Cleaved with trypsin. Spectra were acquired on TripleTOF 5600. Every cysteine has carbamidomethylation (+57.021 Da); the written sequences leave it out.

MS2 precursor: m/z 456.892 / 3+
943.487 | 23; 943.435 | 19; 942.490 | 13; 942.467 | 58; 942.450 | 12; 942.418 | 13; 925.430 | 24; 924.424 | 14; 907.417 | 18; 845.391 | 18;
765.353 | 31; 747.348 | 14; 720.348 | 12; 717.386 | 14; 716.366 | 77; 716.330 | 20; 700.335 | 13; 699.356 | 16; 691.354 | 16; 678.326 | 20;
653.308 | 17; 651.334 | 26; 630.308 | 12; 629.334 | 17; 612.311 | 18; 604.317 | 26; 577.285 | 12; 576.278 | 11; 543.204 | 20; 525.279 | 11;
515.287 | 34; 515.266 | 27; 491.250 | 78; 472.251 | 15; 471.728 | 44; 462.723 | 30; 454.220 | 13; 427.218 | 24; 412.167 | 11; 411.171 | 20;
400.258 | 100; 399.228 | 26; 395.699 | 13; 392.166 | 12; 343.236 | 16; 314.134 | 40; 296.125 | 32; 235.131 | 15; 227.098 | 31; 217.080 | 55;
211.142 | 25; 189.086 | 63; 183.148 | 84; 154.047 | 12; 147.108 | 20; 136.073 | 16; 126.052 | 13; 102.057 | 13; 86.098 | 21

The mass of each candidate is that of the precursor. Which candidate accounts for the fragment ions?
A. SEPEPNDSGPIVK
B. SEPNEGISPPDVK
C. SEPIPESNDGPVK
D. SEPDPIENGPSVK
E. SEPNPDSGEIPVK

Pick C, SEPIPESNDGPVK. Matched b and y ions per candidate: 2 for A, 2 for B, 12 for C, 2 for D and 3 for E.

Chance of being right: 99%
What each peak is:
immonium L/I: 86.098
internal PI-CO: 183.148
a2: 189.086
internal PI: 211.142
b2: 217.080
b3-H2O: 296.125
b3: 314.134
y3: 343.236
y4: 400.258
b4: 427.218
y9-H2O^2: 462.723
y9^2: 471.728
y5: 515.287
internal PESND: 543.204
y6-NH3: 612.311
y6: 629.334
b6: 653.308
y7: 716.366
y8: 845.391
y9-H2O: 924.424
y9-NH3: 925.430
y9: 942.450